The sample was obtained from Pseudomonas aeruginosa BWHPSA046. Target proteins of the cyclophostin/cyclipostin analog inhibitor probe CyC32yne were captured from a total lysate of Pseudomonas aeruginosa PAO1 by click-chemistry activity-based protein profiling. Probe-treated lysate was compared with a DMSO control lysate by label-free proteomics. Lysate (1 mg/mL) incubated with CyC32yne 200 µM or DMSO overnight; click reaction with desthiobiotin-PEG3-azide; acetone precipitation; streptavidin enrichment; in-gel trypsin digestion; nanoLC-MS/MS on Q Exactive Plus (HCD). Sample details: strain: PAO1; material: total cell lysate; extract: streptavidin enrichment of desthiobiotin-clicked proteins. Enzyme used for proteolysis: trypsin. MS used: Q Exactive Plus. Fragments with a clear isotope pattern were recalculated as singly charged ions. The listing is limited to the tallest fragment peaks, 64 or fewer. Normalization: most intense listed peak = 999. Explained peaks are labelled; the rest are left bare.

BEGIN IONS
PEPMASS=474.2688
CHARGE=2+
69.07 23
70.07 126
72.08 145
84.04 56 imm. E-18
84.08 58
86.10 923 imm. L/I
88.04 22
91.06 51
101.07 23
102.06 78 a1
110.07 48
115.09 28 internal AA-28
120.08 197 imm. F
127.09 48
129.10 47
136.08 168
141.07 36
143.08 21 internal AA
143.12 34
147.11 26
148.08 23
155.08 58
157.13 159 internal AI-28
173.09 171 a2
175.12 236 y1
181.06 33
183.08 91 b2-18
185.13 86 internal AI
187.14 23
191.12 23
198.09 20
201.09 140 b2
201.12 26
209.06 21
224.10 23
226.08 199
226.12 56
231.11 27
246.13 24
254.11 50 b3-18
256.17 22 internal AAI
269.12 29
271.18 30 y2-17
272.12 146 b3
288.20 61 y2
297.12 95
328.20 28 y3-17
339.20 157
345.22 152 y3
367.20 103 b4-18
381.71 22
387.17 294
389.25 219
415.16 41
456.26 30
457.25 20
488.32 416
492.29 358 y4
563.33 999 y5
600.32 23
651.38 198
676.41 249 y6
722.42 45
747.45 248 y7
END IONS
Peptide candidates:
1. EAAIAFGIR 0.99
Modifications: none; Formula: C43H70N12O12; Theoretical neutral mass: 946.5236 Da; Matched intensity: 61%; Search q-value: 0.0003; Protein's organism: Pseudomonas aeruginosa; Order not fixed by the main ion series: E1-A2